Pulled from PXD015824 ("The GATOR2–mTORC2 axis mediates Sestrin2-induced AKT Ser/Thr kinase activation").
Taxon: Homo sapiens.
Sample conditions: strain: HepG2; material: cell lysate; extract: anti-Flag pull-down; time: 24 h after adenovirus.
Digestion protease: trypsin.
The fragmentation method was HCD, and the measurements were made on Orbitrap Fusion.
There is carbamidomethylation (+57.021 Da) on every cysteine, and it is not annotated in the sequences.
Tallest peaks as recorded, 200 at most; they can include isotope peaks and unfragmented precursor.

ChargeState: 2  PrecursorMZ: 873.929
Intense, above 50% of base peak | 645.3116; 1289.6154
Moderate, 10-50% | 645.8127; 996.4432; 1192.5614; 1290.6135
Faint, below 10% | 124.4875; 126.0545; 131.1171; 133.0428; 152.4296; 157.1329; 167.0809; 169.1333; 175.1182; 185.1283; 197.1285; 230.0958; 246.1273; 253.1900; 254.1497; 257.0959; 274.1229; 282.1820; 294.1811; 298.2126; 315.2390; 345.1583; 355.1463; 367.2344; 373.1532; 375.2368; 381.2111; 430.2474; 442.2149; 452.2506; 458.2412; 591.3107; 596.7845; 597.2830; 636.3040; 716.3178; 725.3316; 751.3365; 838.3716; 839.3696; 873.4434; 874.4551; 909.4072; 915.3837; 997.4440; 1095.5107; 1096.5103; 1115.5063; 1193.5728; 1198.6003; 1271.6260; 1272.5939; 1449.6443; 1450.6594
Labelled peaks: 175.1182 is y_1 +R, 375.2368 is y_3 +VT, 591.3107 is y_5 +SE, 751.3365 is y_6 +C, 838.3716 is y_7 +S, 909.4072 is y_8 +A, 996.4432 is y_9 +S, 1095.5107 is y_10 +V, 1192.5614 is y_11 +P, 596.7845 is y_11²⁺, 1289.6154 is y_12 +P, 645.3116 is y_12²⁺, 1449.6443 is y_13 +C, 725.3316 is y_13²⁺, 185.1283 is b_2 +LA, 298.2126 is b_3 +L, 458.2412 is b_4 +C, 1272.5939 is y_12-NH3, 636.3040 is y_12-H2O²⁺, 716.3178 is y_13-H2O²⁺, 157.1329 is a_2, 430.2474 is a_4, 169.1333 is internal-PV-CO, 197.1285 is internal-PV, 246.1273 is internal-LC-CO, 274.1229 is internal-LC, 294.1811 is internal-PPV, 345.1583 is internal-ALC, 355.1463 is internal-CPP, 381.2111 is internal-PPVS, 442.2149 is internal-ALCP, 452.2506 is internal-PPVSA, 133.0428 is C(cam) immonium, 597.2830 is y_11²⁺ M+1, 645.8127 is y_12²⁺ M+1, 839.3696 is y_7 M+1, 997.4440 is y_9 M+1, 1096.5103 is y_10 M+1, 1193.5728 is y_11 M+1, 1290.6135 is y_12 M+1, 1450.6594 is y_13 M+1
Possible peptides:
1. LALCPPVSASCSEVTR (99%)
Elemental formula: C72H123N21O25S2; Theoretical neutral mass: 1745.8440 Da; Backbone bonds with an ion: 12 of 15; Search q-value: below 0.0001; Protein's organism: Homo sapiens; Observed mass: 1745.843 Da